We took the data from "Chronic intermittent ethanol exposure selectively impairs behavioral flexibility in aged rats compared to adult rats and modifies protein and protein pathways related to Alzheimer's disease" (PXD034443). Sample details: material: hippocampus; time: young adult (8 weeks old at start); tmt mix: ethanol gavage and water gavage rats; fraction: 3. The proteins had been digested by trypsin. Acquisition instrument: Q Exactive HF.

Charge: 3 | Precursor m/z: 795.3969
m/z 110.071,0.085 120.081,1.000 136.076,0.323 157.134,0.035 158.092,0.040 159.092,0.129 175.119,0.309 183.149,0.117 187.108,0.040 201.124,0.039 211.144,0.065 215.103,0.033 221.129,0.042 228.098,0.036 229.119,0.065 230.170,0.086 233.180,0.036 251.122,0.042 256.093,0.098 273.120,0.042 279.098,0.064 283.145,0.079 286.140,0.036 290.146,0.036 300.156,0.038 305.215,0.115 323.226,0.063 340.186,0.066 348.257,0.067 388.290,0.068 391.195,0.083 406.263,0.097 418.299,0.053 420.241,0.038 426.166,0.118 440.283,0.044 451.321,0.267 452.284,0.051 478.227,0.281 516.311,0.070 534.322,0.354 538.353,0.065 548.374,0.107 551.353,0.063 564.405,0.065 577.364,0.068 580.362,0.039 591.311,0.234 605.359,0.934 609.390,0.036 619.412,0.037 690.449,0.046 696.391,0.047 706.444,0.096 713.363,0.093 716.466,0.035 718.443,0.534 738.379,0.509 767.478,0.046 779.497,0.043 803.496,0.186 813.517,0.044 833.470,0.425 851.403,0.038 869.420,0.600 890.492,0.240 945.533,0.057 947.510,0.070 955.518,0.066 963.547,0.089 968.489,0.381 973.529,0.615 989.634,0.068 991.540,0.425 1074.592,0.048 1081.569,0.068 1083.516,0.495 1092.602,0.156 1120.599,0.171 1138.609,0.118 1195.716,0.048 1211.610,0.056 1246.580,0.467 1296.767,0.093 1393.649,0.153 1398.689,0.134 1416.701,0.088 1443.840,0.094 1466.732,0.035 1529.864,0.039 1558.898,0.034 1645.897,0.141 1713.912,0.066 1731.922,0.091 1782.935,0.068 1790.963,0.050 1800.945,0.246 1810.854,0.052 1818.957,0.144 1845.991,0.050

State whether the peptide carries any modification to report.
Modified: yes (a TMTpro tag on the N-terminus).

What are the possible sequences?
[TMTpro]-TQALDGTFYDVMFLSTDR
Posterior probability: 0.99

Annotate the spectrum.
immonium F 120.081, b3 605.359, b7-H2O 973.529, y7 869.420, b4 718.443, y6 738.379, y9 1083.516, y10 1246.580, b5 833.470, b7 991.540, y8 968.489, b2 534.322, immonium Y 136.076, y1 175.119, y4 478.227, b6 890.492, y5 591.311, b8-H2O 1120.599, y11 1393.649, b10-H2O 1398.689, int(FYD) 426.166, b8 1138.609, cleaved tag 305.215, b1 406.263, a7 963.547, b10 1416.701, y3 391.195, b2-H2O 516.311, a3 577.364, int(LD) 229.119, int(YD) 279.098, a4 690.449, y2-NH3 273.120, y1-NH3 158.092, int(DV-CO) 187.108, int(LS) 201.124, int(ALD) 300.156, y7-H2O 851.403, int(LDG) 286.140, y2 290.146, int(DV) 215.103

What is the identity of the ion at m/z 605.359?
m/z 605.359 is identified as b3, representing the first 3 residues (TQA), charge 1+.

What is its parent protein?
Semaphorin-4D (Sema4d, A0A8I6G5Q1), residues 428 to 445; the same sequence is also encoded elsewhere (other genes: 1).